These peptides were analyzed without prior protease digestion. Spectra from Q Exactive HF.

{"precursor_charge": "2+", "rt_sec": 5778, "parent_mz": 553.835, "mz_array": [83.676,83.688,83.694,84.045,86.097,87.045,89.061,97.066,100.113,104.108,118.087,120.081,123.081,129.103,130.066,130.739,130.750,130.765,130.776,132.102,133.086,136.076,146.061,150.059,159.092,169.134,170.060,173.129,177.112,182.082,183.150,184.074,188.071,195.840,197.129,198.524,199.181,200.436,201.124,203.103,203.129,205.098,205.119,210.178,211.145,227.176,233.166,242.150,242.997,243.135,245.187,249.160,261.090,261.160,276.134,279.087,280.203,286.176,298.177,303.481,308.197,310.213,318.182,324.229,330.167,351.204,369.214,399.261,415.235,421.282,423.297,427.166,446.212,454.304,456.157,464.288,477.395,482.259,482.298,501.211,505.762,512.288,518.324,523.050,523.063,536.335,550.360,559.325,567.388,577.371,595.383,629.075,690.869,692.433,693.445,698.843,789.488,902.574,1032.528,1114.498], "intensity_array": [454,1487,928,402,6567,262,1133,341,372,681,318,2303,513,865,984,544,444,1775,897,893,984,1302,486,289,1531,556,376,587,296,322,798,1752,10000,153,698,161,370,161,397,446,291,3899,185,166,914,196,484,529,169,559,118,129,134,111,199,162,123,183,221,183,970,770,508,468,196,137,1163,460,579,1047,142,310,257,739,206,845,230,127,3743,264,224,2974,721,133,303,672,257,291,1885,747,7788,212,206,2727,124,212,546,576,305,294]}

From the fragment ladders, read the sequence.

The neutral mass of the precursor (m/z 553.835, 2+) is 1105.655 Da.

With water plus a proton (19.018) as the starting point, the y ladder from the C-terminus reads:
y1 205.098: +186.080 = W
y2 318.182: +113.084 = L/I
y3 415.235: +97.053 = P
y4 512.288: +97.053 = P
MH+ minus the last y ion: 594.37 = a gap, not read here

With a proton (1.007) as the starting point, the b ladder from the N-terminus reads:
b2 211.145: +210.138 = possibly L/I + P
b3 310.213: +99.068 = V
b5 482.298: +172.085 = possibly A + T
b6 595.383: +113.085 = L/I
b7 692.433: +97.050 = P
b8 789.488: +97.055 = P
b9 902.574: +113.086 = L/I
MH+ less water exceeds the last b ion by 186.08, corresponding to W

These singly charged ions give only part of the sequence: <gap 210.138>V<gap 172.085>LPPLW. I and L are not distinguished.

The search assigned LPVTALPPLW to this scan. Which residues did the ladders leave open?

- LP: calculated 210.137, observed 210.138
- TA: calculated 172.085, observed 172.085
Calculated mass 1105.654 Da; observed 1105.655 Da.

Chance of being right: 99%
Annotated peaks: 205.098 [y1 +W] | 318.182 [y2 +L] | 415.235 [y3 +P] | 512.288 [y4 +P] | 211.145 [b2 +LP] | 310.213 [b3 +V] | 482.298 [b5 +TA] | 595.383 [b6 +L] | 692.433 [b7 +P] | 789.488 [b8 +P] | 902.574 [b9 +L] | 464.288 [b5-H2O] | 577.371 [b6-H2O] | 183.150 [a2] | 454.304 [a5] | 567.388 [a6] | 169.134 [internal-PV-CO] | 173.129 [internal-VT-CO] | 197.129 [internal-PV] | 201.124 [internal-VT] | 286.176 [internal-TAL] | 298.177 [internal-PVT] | 308.197 [internal-LPP] | 369.214 [internal-PVTA] | 421.282 [internal-LPPL] | 86.097 [immonium L/I] | 159.092 [immonium W]